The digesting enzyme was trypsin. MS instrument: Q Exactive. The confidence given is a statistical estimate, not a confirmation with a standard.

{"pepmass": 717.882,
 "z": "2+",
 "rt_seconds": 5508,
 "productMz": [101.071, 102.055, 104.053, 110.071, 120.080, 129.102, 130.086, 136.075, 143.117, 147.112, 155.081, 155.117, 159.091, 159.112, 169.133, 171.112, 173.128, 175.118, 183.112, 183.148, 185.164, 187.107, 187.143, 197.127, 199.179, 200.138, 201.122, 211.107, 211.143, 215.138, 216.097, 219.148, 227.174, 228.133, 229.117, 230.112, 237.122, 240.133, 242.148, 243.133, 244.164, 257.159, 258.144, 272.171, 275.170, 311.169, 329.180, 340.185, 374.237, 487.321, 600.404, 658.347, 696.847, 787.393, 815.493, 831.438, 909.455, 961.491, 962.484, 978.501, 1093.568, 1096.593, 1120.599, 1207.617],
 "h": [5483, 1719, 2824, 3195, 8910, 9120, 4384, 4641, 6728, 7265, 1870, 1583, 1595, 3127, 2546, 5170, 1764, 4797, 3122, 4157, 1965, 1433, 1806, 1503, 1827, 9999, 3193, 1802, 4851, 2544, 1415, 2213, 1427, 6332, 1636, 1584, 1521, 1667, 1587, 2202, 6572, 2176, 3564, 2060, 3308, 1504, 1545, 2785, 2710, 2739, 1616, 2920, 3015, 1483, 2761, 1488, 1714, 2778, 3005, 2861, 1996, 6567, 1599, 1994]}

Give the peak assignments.
- 147.112: y1
- 275.170: y2
- 374.237: y3
- 487.321: y4
- 600.404: y5
- 815.493: y7
- 1120.599: y10
- 171.112: b2
- 228.133: b3
- 129.102: y1-H2O
- 130.086: y1-NH3
- 257.159: y2-H2O
- 258.144: y2-NH3
- 1096.593: b12-CH4SO
- 143.117: a2
- 200.138: a3
- 311.169: int(SQI-H2O)
- 329.180: int(SQI)
- 101.071: imm(Q)
- 104.053: imm(M)

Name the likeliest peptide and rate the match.
1) GLGSSAM(ox)SQILVQK (prob. 0.99)

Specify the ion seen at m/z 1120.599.
At m/z 1120.599 the ion is y10, which denotes the last 10 residues (SAMSQILVQK), charge 1+.

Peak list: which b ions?
b2 and b3.

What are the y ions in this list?
y1, y2, y3, y4, y5, y7 and y10.

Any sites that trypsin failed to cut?
No, none.